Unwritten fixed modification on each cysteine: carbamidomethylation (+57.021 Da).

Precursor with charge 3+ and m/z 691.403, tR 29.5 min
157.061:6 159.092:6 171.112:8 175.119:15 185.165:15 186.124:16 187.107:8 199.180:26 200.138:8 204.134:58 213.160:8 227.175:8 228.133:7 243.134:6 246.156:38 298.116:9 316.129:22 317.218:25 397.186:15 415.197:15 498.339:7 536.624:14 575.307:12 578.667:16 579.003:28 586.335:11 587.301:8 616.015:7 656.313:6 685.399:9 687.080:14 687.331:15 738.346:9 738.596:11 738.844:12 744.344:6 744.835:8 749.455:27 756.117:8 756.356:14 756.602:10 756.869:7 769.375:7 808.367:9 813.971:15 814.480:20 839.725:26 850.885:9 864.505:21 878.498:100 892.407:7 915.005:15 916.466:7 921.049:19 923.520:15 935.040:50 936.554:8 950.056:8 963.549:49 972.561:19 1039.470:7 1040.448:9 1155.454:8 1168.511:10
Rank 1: IIPRHVLLAVRNDEELGK 90%
Modifications: none
Chemical formula: C92H158N28O26
Calculated monoisotopic mass: 2071.1902 Da
Matched intensity: 49%
Order taken from the database: P3-D13
Identified fragments:
internal-AV: 171.112
internal-VL-CO: 185.165
y2-H2O: 186.124
y2-NH3: 187.107
a2: 199.180
y2: 204.134
internal-VL: 213.160
b2: 227.175
internal-EL: 243.134
y3: 317.218
y5: 575.307
y16+++: 616.015
p-H2O+++: 685.399
b13++: 749.455
b14++: 813.971
b14++ 13C: 814.480
b15++: 878.498
y16-NH3++: 915.005
y16++: 923.520
b16++: 935.040
b17++: 963.549

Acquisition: Sample organism: Nicotiana benthamiana. Experimental condition: material: leaf; treatment: vehicle (DMSO). The proteins were cleaved with trypsin. Fragmentation was carried out by HCD, with Q Exactive as the instrument.